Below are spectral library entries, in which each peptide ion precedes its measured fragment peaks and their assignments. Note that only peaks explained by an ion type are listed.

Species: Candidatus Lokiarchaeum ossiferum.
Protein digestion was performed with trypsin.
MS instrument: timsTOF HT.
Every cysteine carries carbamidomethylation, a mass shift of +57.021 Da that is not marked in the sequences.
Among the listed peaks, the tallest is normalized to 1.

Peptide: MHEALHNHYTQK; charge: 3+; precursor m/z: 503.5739
269.106  0.688 (b2) / 376.214  0.322 (y3) / 398.145  0.255 (b3) / 402.176  0.187 (int(HYT))
417.191  0.265 (b7^2+) / 464.220  0.182 (y7^2+) / 497.900  0.914 (prec-NH3^3+) / 520.768  0.249 (y8^2+)
539.286  0.182 (y4) / 547.772  0.356 (y9-NH3^2+) / 567.255  0.194 (b9^2+) / 611.803  0.190 (y10-H2O^2+)
612.297  0.176 (y10-NH3^2+) / 620.807  0.764 (y10^2+) / 621.308  1.000 (y10^2+ M+1) / 676.340  0.369 (y5)
680.823  0.264 (y11-NH3^2+) / 689.334  0.208 (y11^2+) / 773.362  0.201 (y6-NH3) / 790.375  0.241 (y6)
927.444  0.175 (y7)
Est. probability: 99%